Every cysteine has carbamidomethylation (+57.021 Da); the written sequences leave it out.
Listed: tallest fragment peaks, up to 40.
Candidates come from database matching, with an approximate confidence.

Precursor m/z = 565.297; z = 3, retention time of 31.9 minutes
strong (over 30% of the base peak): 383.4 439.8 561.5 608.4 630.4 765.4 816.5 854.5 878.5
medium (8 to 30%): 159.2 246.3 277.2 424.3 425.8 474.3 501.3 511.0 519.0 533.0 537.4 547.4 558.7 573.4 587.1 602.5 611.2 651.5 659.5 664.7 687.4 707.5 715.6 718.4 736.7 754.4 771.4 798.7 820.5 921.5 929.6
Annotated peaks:
  159.2 immonium W
  246.3 y2+
  383.4 b7++
  439.8 b8++
  474.3 y4+
  533.0 b9++
  561.5 b10++
  573.4 y5+
  611.2 b11++ or y11-H2O++
  630.4 y6+
  765.4 b7+
  816.5 y7+
  878.5 b8+
  929.6 y8+
Peptide candidates:
1. AVREHGDLWGVLDAR | 90%
Chemical formula: C74H116N24O22; Calculated monoisotopic mass: 1692.8696 Da; Share of listed intensity explained: 60%; Backbone bonds with an ion: 6 of 14; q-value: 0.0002; Order not shown by the fragments: A1-D7, L12-D13, A14-R15

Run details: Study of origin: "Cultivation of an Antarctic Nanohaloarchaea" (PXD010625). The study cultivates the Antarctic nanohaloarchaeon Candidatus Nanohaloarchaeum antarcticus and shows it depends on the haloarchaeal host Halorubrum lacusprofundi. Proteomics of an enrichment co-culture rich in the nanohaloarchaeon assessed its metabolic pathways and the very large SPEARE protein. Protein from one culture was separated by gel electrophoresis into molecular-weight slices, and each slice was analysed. Sample conditions: run type: fraction series; organism: Candidatus Nanohaloarchaeum antarcticus with Halorubrum lacusprofundi (enrichment co-culture); material: cells (whole cell protein extract); extract: SDS-PAGE gel slice, in-gel trypsin digest; fraction: gel slice below 52 kDa. The digest was prepared with trypsin. Mass spectrometer: Orbitrap Fusion Lumos. Fragment tolerance: 0.5 m/z.